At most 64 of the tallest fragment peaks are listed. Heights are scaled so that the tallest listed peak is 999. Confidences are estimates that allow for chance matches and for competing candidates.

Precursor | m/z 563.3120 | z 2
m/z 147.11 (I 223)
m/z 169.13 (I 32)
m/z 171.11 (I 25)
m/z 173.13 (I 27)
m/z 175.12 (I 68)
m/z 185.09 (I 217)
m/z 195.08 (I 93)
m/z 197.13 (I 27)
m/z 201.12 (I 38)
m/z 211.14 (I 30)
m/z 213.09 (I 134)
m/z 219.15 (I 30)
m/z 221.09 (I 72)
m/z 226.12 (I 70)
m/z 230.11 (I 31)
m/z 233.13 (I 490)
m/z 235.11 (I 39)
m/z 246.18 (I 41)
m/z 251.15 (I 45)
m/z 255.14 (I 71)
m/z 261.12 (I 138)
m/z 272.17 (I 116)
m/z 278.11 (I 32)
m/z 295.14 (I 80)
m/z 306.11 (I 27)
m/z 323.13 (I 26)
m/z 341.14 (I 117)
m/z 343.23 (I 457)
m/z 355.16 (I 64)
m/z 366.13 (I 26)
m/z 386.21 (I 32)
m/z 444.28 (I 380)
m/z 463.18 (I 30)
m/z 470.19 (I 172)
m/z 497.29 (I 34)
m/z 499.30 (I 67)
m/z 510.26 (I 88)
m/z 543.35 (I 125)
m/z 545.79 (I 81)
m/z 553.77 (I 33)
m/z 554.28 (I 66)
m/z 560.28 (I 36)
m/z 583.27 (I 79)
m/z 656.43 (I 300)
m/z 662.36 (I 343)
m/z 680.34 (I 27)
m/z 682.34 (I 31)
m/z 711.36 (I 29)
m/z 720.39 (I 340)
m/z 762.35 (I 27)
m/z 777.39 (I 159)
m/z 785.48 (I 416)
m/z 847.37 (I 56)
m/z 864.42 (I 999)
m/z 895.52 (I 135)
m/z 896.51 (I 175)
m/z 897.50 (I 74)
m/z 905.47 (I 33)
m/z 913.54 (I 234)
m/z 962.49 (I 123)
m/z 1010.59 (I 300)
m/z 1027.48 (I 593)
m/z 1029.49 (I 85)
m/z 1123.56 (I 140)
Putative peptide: DPQELVTPVK (99%)
Calculated monoisotopic mass: 1124.6077 Da; Mass error: +1.5 ppm; Bond coverage: 9 of 9; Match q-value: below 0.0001; Species: Homo sapiens; Measured neutral mass: 1124.609 Da
Ions assigned: y3 at 343.23 | y7 at 785.48 | y4 at 444.28 | y6 at 656.43 | y9 at 1010.59 | y8 at 913.54 | y1 at 147.11 | a2 at 185.09 | y8-NH3 at 896.51 | b4 at 470.19 | y8-H2O at 895.52 | b2 at 213.09 | y5 at 543.35 | b9-NH3 at 962.49 | b3 at 341.14 | b2-H2O at 195.08 | b5 at 583.27 | internal PQ at 226.12 | internal PQE at 355.16 | y2 at 246.18 | internal VT at 201.12 | y9-NH3 2+ at 497.29 | internal PV-CO at 169.13 | b6 at 682.34 | internal VT-CO at 173.13 | internal PV at 197.13 | b3-H2O at 323.13

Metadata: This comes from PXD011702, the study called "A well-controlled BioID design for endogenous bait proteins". Sampled organism(s): Homo sapiens. The study develops a BioID proximity-labelling design for endogenous p53 in which a T2A-BirA* module is knocked into the TP53 locus and a base editor converts T2A cleavage into a p53-BirA* fusion, giving isogenic control and bait populations. Endogenous-design samples are compared with forced overexpression of p53-BirA* and parental controls by label-free quantification after doxorubicin treatment, in biological triplicate. The peptides come from proteins digested with trypsin. The mass spectrometer was Q Exactive. Multiply charged fragments may be listed at their singly charged m/z, since the data were charge-deconvoluted.